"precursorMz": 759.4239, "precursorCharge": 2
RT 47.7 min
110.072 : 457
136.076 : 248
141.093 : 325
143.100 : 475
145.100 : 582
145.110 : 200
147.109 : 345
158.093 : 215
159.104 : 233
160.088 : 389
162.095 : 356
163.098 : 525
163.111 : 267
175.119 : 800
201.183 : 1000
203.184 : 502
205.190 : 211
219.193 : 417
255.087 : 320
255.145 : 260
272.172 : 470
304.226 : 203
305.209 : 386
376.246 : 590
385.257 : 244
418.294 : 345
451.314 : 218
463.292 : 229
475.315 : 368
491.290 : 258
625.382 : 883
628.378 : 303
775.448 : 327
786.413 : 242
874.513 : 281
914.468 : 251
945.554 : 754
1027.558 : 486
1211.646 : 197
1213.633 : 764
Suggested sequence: [iTRAQ8plex]-WLQGSQELPR, very high
Mods: an iTRAQ 8-plex tag on the N-terminus; Elemental formula: C61[13C]7H108N19[15N]O19; Calculated monoisotopic mass: 1516.8305 Da; Explained intensity: 22%; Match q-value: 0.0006; Precursor neutral mass: 1516.833 Da
Fragment matches:
110.072 : 457 [n/a]
136.076 : 248 [n/a]
141.093 : 325 [n/a]
143.100 : 475 [n/a]
145.100 : 582 [n/a]
145.110 : 200 [n/a]
147.109 : 345 [n/a]
158.093 : 215 [y1-NH3]
159.104 : 233 [n/a]
160.088 : 389 [n/a]
162.095 : 356 [n/a]
163.098 : 525 [n/a]
163.111 : 267 [n/a]
175.119 : 800 [y1]
201.183 : 1000 [n/a]
203.184 : 502 [n/a]
205.190 : 211 [n/a]
219.193 : 417 [n/a]
255.087 : 320 [n/a]
255.145 : 260 [y2-NH3]
272.172 : 470 [y2]
304.226 : 203 [n/a]
305.209 : 386 [n/a]
376.246 : 590 [n/a]
385.257 : 244 [y3]
418.294 : 345 [n/a]
451.314 : 218 [n/a]
463.292 : 229 [a1]
475.315 : 368 [n/a]
491.290 : 258 [b1]
625.382 : 883 [n/a]
628.378 : 303 [n/a]
775.448 : 327 [n/a]
786.413 : 242 [y7]
874.513 : 281 [n/a]
914.468 : 251 [y8]
945.554 : 754 [n/a]
1027.558 : 486 [y9]
1211.646 : 197 [n/a]
1213.633 : 764 [n/a]

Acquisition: Sample species: Homo sapiens. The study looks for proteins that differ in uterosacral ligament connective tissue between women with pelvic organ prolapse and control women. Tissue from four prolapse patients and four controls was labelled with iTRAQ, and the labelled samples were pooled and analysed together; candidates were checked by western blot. Conditions of this sample: material: uterosacral ligament connective tissue. Digestion was done with trypsin. The mass spectrometer was Q Exactive.